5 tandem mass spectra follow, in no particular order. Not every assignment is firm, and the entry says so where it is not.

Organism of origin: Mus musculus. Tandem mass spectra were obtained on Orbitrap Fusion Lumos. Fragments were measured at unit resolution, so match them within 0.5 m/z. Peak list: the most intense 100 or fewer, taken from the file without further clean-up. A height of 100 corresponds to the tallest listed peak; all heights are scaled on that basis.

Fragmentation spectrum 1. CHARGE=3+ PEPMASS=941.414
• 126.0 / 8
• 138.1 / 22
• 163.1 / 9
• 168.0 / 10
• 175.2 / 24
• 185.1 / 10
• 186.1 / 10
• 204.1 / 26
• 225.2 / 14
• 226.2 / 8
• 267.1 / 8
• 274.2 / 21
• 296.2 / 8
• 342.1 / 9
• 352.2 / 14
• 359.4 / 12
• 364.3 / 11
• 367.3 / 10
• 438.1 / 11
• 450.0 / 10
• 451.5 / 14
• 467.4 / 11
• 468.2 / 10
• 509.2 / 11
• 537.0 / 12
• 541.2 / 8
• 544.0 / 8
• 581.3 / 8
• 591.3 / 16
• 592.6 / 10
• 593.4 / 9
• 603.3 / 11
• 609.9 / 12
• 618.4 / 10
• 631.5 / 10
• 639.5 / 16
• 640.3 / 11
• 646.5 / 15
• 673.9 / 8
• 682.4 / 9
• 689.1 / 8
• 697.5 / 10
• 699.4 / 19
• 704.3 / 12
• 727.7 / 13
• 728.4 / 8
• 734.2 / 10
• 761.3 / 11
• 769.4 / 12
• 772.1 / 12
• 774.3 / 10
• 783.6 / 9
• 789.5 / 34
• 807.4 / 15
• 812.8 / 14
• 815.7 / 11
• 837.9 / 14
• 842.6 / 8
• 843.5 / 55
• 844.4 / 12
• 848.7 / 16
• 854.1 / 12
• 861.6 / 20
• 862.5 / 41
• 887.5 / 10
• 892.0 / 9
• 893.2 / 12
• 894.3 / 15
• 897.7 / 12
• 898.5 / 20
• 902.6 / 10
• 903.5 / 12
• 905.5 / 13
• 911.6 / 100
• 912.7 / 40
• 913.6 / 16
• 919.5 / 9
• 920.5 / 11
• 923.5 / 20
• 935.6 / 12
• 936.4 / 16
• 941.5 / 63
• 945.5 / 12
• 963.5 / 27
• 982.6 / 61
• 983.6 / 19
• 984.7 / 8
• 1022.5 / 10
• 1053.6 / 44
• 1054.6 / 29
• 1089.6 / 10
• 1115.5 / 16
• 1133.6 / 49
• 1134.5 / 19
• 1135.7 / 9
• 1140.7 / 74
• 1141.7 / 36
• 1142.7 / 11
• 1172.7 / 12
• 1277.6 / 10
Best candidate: not identified
Observed mass: 2821.220 Da

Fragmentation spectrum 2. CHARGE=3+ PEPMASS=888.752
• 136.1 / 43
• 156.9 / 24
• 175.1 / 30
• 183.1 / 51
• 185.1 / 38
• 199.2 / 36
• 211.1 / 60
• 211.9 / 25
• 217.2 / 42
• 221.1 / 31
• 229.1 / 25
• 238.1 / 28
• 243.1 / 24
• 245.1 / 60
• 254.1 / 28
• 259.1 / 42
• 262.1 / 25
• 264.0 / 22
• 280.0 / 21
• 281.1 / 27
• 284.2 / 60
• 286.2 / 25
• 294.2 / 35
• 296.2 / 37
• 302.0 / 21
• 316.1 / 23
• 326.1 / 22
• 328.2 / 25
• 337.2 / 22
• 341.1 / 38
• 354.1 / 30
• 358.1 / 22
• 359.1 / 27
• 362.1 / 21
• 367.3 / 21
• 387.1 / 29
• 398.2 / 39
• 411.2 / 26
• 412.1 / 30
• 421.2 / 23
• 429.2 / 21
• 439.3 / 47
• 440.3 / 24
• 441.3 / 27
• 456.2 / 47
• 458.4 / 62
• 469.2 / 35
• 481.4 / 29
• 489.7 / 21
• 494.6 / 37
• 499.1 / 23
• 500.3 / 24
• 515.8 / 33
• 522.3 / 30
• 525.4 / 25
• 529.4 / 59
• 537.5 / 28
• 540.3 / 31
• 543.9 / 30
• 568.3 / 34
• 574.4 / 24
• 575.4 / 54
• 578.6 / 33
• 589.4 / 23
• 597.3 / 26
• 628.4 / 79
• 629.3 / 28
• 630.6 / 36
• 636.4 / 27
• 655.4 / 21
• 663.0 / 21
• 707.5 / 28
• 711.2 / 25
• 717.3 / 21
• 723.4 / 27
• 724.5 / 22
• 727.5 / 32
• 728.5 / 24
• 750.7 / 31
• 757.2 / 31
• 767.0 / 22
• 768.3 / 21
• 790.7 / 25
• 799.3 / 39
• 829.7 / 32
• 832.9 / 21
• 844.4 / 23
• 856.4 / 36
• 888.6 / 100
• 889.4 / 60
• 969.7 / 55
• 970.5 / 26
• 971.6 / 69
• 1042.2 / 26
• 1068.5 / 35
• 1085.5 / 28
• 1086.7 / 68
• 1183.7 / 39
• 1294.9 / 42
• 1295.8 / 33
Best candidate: not identified
Observed mass: 2663.234 Da

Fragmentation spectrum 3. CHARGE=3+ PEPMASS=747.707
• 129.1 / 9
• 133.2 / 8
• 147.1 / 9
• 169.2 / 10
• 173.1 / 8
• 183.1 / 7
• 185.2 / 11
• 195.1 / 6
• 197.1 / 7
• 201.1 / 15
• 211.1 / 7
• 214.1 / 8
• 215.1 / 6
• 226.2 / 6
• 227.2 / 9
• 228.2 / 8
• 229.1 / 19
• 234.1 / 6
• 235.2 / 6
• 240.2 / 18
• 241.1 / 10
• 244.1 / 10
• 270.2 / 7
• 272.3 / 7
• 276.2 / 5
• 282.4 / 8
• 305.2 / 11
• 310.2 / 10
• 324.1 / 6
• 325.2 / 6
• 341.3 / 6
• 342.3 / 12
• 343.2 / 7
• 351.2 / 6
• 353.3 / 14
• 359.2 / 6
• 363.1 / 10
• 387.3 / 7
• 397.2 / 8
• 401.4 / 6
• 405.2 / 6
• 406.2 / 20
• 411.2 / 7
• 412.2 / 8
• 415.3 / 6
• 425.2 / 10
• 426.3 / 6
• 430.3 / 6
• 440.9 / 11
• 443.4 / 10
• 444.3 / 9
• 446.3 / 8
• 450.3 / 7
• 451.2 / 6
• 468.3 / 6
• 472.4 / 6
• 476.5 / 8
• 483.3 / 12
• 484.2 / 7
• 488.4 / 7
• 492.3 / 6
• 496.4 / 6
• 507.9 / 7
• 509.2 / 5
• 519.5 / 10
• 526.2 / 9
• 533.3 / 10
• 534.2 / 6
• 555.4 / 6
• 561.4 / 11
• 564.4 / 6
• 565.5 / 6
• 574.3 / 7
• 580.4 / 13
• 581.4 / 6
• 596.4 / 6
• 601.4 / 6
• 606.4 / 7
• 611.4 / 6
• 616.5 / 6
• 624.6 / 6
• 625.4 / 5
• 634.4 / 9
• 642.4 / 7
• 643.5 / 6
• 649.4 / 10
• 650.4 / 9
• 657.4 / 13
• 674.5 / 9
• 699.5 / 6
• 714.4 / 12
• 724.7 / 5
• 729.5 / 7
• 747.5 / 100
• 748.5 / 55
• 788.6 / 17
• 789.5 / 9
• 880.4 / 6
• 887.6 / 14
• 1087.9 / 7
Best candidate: T[Phospho]PESFLGPSASSLVNLDSLVK [fairly high]
Modified residues: phosphorylation on T1 | Organism: Mus musculus | Observed mass: 2240.099 Da
Peak labels: 788.6 y7; 887.6 y8; 657.4 b6-H3PO4 or y6-NH3; 561.4 y5; 147.1 y1; 789.5 y7+i; 674.5 y6; 446.3 y4; 642.4 b5; 359.2 y3

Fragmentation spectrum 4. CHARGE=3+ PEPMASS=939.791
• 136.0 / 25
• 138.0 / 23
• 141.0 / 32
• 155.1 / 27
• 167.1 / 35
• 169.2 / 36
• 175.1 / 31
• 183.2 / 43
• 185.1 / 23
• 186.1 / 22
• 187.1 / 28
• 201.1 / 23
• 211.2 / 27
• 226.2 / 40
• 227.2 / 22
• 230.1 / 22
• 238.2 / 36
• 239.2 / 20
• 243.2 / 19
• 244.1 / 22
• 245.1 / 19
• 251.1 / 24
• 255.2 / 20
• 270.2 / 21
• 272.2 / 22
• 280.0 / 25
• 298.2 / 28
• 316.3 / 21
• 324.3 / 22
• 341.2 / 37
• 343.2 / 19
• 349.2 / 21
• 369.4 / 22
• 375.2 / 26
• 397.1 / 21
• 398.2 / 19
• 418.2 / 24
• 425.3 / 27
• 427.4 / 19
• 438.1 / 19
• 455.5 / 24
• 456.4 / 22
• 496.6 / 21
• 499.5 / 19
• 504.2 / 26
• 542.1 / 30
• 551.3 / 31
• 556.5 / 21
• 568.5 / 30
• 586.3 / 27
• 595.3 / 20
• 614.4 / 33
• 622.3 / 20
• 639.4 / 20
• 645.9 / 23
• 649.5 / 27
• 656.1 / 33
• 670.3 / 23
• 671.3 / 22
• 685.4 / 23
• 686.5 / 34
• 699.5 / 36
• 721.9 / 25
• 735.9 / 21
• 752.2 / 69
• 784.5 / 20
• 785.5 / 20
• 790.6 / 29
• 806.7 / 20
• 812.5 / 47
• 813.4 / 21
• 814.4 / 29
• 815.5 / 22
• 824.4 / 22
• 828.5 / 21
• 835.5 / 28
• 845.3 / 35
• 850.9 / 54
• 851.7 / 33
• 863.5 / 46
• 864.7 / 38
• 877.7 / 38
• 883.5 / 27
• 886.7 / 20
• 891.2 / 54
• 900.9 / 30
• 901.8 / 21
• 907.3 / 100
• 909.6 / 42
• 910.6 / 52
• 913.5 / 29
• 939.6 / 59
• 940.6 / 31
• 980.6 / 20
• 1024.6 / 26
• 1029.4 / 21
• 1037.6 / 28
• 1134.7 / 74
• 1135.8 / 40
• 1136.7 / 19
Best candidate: unassigned
Observed mass: 2816.351 Da

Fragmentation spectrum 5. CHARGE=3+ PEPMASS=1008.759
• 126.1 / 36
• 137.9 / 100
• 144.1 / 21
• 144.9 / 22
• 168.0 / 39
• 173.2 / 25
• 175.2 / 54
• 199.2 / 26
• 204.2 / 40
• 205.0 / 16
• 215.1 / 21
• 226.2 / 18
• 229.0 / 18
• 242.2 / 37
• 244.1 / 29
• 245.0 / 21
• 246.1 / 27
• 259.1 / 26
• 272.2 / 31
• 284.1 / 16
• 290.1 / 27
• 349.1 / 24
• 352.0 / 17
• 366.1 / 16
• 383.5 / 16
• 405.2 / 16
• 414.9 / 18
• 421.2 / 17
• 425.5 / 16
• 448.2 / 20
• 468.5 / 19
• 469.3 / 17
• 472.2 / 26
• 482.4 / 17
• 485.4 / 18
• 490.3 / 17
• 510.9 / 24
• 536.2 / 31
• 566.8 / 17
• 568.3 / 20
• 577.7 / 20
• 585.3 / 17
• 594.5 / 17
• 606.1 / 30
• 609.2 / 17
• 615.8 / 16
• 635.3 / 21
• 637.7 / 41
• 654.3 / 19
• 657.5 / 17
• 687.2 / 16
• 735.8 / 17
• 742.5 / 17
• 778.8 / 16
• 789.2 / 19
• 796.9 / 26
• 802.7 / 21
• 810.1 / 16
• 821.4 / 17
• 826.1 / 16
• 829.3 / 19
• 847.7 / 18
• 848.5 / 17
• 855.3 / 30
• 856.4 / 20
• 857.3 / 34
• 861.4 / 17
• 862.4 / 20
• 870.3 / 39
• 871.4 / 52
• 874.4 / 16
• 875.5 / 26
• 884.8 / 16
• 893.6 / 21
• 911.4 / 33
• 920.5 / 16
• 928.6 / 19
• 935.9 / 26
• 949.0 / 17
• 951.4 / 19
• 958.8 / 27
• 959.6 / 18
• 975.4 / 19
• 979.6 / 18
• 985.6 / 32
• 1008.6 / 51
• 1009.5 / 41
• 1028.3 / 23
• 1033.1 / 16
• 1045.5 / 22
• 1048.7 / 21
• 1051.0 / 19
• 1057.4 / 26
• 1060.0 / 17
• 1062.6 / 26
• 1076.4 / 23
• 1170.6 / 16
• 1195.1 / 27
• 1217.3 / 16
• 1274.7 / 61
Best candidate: unidentified
Observed mass: 3023.255 Da